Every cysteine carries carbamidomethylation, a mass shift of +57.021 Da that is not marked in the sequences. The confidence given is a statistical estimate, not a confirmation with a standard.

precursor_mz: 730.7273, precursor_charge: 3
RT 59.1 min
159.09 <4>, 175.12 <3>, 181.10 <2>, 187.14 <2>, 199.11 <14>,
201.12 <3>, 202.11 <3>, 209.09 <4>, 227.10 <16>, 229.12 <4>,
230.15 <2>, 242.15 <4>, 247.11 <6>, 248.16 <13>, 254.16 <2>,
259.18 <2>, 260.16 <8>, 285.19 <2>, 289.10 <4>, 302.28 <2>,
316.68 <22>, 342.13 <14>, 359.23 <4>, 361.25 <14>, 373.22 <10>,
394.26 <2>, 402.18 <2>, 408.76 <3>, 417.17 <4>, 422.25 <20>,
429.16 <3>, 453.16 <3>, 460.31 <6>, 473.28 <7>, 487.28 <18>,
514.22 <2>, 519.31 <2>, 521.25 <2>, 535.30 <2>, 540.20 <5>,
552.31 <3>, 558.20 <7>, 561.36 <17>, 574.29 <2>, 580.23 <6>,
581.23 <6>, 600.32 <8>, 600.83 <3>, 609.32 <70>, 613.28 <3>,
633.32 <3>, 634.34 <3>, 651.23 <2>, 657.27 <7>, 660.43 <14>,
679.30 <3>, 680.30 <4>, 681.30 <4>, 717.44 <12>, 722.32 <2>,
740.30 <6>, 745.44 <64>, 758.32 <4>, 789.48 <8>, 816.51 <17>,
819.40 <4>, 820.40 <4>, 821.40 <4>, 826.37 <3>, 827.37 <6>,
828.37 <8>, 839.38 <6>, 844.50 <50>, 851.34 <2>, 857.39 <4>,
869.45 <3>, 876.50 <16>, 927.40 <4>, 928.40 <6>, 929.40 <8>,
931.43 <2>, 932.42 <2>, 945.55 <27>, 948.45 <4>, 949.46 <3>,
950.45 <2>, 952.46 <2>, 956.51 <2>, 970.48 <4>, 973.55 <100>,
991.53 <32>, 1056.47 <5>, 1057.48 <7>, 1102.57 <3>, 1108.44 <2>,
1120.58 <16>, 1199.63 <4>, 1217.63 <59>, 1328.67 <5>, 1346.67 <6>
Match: RPPAPP[+15.9949]LVEPEDSEVTVLTK
P(correct): 0.70
Also possible: RPPAP[+15.9949]PLVEPEDSEVTVLTK - 0.15
The peaks do not settle the modification site.
Protein's organism: Ectocarpus siliculosus
Fragment annotation for the first candidate: y2 at 248.16 | y3 at 361.25 | y4 at 460.31 | y5 at 561.36 | y6 at 660.43 | y7 at 789.48 | y8 at 876.50 | y9 at 991.53 | y10 at 1120.58 | y11 at 1217.63 | y11++ at 609.32 | y12 at 1346.67 | b2 at 254.16 | b4 at 422.25 | b5 at 519.31 | b5++ at 260.16 | b6++ at 316.68 | b7 at 745.44 | b7++ at 373.22 | b8 at 844.50 | b9 at 973.55 | b9++ at 487.28 | y2-H2O at 230.15 | y10-H2O at 1102.57 | y12-H2O at 1328.67 | a4 at 394.26 | a7 at 717.44 | a8 at 816.51 | a9 at 945.55 | int(EP-CO) at 199.11 | int(VT) at 201.12 | int(EP-H2O) at 209.09 | int(EP) at 227.10 | int(VE) at 229.12 | int(PED) at 342.13 | int(PEDSE) at 558.20 | int(PEDSEV) at 657.27

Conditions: The sample under study is from Ectocarpus siliculosus. Conditions of this sample: strain: Ec32; material: histones from isolated nuclei; extract: acid-extracted histones, SDS-PAGE gel band, protease digest. Protease used: trypsin. The peptide ions were fragmented by HCD; the mass spectrometer was Q Exactive HF-X.